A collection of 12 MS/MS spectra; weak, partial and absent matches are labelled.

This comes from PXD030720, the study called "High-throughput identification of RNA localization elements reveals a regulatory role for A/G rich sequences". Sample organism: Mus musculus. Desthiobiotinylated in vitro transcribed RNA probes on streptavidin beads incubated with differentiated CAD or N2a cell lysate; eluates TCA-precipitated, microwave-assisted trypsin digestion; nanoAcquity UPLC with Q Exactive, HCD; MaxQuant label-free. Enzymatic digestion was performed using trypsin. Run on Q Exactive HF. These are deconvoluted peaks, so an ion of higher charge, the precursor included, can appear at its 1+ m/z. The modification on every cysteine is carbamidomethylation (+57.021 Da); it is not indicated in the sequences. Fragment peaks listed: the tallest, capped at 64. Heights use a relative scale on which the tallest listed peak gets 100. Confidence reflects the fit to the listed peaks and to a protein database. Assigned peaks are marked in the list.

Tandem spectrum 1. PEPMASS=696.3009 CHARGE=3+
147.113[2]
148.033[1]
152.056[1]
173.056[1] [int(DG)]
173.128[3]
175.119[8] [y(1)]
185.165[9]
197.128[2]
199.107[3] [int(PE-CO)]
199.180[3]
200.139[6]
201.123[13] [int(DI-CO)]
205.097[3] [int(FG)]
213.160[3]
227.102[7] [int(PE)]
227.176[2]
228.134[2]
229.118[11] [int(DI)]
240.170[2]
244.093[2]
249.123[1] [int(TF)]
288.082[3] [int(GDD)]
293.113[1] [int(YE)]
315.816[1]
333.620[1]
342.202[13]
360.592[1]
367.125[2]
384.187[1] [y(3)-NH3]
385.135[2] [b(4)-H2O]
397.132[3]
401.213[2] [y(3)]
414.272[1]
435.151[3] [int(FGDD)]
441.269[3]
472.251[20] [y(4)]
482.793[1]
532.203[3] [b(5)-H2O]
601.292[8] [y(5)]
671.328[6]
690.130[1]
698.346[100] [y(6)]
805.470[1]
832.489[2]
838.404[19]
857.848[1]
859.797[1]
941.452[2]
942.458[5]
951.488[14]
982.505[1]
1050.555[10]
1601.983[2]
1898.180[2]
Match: EDGTFYEFGDDIPEAPER - 0.90
Explained intensity: 59%; Bonds covered: 5 of 17; Species: Mus musculus

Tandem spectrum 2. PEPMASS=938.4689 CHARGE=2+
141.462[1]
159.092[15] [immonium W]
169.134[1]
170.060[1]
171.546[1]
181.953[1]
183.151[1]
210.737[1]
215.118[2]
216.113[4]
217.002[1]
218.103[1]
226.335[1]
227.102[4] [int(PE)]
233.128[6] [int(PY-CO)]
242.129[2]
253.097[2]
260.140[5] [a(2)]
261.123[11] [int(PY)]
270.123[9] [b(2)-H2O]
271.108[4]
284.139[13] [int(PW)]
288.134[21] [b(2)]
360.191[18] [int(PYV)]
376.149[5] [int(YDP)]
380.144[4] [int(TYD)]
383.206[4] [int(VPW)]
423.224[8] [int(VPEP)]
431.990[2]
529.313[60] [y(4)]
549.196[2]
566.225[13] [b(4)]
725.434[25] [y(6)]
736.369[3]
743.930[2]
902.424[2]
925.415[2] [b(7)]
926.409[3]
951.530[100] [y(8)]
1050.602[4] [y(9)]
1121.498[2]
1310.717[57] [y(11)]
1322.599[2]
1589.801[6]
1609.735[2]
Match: WTYDPYVPEPVPWVK - 0.90
Explained intensity: 88%; Bonds covered: 6 of 14; Species: Mus musculus

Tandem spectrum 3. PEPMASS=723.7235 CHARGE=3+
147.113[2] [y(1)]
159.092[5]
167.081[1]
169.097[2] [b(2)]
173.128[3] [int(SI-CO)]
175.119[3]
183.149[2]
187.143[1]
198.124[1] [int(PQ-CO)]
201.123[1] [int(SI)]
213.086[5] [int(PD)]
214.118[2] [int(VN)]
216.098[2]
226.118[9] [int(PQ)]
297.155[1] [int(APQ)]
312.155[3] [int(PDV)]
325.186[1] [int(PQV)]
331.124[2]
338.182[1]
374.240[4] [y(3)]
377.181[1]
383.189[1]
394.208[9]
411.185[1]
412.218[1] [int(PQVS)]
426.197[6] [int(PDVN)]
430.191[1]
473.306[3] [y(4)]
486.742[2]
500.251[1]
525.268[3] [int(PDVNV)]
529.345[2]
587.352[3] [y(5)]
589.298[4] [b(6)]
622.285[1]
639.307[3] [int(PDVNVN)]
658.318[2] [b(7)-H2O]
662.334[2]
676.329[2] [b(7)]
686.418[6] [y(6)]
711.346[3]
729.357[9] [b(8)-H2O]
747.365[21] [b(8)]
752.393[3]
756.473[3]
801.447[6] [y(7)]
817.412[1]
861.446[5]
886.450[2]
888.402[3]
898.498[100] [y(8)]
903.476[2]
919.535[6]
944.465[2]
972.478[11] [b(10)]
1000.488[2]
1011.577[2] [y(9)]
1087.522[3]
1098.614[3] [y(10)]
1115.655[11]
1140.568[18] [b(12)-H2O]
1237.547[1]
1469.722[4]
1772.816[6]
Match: APSFSVSAPQVSIPDVNVNLK - 0.99
Explained intensity: 71%; Bonds covered: 14 of 20; Species: Mus musculus

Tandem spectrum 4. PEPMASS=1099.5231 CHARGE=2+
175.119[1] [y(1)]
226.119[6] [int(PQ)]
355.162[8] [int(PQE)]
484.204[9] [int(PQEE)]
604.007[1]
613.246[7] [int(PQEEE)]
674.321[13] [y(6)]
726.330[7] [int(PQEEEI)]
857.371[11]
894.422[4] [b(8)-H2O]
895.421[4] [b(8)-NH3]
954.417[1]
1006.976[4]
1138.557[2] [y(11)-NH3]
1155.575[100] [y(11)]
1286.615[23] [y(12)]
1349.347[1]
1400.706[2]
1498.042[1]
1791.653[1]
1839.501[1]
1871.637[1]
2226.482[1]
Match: SVPQEEEIMPPSSLPSNNSR - 0.60

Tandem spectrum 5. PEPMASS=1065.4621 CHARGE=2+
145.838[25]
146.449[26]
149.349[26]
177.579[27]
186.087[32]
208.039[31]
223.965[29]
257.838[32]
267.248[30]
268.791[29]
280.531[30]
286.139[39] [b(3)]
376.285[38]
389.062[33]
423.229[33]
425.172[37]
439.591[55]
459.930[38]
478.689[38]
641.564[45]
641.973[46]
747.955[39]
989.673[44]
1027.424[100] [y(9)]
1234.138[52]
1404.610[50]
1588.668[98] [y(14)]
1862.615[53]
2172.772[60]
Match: GEVNAADAFDIGSFDEEDTK - 0.60

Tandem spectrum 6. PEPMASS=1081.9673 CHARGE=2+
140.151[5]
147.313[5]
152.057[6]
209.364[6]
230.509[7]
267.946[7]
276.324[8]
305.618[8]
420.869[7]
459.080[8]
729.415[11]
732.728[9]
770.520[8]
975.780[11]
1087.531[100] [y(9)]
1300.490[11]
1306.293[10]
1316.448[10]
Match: CPAPCQTTCVKCPAPCQK - 0.60

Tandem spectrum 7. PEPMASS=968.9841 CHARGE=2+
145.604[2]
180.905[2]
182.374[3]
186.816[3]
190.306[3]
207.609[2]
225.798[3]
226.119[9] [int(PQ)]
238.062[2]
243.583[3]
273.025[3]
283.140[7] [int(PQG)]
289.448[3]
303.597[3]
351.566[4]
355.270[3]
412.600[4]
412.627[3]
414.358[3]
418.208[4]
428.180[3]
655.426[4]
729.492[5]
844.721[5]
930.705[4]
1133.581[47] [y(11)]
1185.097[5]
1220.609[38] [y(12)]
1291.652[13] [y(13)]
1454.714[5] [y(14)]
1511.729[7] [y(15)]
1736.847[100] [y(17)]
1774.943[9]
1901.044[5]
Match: LSPQGYASPVTQTSQASSK - 0.90
Explained intensity: 71%; Bonds covered: 6 of 18; Species: Mus musculus

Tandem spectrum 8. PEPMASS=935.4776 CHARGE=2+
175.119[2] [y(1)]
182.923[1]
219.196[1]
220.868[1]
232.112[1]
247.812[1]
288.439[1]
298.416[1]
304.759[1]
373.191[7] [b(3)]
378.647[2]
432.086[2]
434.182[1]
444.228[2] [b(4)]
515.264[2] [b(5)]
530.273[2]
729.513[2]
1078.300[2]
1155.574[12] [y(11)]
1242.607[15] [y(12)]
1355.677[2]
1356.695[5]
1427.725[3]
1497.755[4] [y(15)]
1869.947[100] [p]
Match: MLQAALSGSHEASGEILR - 0.90
Explained intensity: 82%; Bonds covered: 6 of 17; Species: Mus musculus

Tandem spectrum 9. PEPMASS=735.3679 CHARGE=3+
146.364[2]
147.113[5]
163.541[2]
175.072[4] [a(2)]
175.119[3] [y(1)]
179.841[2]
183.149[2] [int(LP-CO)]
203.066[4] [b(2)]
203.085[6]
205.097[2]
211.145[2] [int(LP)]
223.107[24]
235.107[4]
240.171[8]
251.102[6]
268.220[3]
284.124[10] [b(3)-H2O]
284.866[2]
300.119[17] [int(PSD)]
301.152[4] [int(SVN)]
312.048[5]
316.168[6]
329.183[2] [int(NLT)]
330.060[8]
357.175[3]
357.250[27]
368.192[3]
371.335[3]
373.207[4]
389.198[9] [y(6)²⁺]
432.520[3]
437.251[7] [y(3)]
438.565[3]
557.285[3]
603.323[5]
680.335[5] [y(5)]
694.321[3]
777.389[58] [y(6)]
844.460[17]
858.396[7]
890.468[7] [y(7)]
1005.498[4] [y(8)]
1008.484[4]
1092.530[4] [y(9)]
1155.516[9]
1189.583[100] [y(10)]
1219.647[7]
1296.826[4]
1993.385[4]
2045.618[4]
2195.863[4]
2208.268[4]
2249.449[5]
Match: DSVGAASVNLTPSDLPQDVYR - 0.90
Explained intensity: 53%; Bonds covered: 9 of 20; Species: Mus musculus

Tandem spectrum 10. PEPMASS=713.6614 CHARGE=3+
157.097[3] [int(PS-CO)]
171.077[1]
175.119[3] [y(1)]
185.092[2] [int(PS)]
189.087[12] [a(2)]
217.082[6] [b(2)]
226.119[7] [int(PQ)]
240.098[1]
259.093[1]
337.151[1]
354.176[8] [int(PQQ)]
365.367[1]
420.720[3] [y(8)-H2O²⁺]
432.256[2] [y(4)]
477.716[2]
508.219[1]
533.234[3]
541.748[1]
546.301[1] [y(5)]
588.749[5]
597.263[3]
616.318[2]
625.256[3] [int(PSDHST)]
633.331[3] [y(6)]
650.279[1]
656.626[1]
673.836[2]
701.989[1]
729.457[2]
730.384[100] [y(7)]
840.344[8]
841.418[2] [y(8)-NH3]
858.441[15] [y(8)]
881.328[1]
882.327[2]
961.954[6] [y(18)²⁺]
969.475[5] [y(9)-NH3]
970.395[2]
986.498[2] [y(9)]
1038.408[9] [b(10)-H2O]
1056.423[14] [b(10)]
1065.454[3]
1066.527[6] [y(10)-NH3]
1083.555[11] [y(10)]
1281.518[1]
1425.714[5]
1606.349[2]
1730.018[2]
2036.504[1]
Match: SEPSDHSTQSPQQPSNGSLR - 0.90
Explained intensity: 80%; Bonds covered: 9 of 19; Species: Mus musculus

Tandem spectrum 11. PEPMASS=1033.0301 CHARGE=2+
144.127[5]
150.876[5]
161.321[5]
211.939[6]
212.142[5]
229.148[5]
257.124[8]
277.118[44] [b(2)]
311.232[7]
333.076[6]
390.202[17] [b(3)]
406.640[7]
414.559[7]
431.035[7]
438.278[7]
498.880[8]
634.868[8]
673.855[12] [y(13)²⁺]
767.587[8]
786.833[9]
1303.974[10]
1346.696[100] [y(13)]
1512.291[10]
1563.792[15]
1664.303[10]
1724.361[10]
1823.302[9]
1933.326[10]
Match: FELLSEPQSGDLTSVALMK - 0.60

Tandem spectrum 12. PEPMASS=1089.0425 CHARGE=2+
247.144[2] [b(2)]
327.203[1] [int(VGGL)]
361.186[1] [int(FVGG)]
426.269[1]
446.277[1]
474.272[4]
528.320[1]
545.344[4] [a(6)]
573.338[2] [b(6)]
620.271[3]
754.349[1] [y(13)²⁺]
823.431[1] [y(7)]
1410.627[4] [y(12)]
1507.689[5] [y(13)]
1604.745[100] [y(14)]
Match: VFVGGLPPDIDEDEITASFR - 0.90
Explained intensity: 92%; Bonds covered: 5 of 19